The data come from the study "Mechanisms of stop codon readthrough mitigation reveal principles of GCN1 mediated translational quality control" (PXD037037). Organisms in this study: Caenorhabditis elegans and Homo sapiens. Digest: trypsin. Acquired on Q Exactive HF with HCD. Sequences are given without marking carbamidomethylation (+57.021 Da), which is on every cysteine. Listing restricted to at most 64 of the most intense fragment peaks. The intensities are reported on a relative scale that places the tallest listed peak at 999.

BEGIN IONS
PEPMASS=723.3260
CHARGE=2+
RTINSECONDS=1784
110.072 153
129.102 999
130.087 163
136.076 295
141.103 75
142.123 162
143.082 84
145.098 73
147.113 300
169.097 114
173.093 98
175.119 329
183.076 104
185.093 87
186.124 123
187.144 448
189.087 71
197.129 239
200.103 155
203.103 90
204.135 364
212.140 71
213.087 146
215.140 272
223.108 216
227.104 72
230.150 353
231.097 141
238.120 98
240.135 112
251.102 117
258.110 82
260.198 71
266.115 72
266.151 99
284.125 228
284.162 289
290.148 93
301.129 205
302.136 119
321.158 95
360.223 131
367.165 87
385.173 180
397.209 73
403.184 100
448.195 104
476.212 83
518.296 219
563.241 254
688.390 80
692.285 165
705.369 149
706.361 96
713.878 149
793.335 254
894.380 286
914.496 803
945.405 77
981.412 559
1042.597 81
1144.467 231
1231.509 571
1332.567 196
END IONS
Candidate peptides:
1. ITSYSTTESGERD, 99%
Modifications: none | Theoretical neutral mass: 1444.6318 Da | Intensity explained: 34% | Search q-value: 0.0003 | Protein: C-type LECtin (clec-4, Q9NAK5) | Protein's organism: Caenorhabditis elegans | Order not shown by the fragments: G10-E11, R12-D13
Matched peaks:
- y2, 290.148
- y4, 476.212
- y5, 563.241
- y6, 692.285
- y7, 793.335
- y8, 894.380
- y9, 981.412
- y10, 1144.467
- y11, 1231.509
- y12, 1332.567
- b2, 215.140
- b2-H2O, 197.129
- b3-H2O, 284.162
- a2, 187.144
- Y immonium, 136.076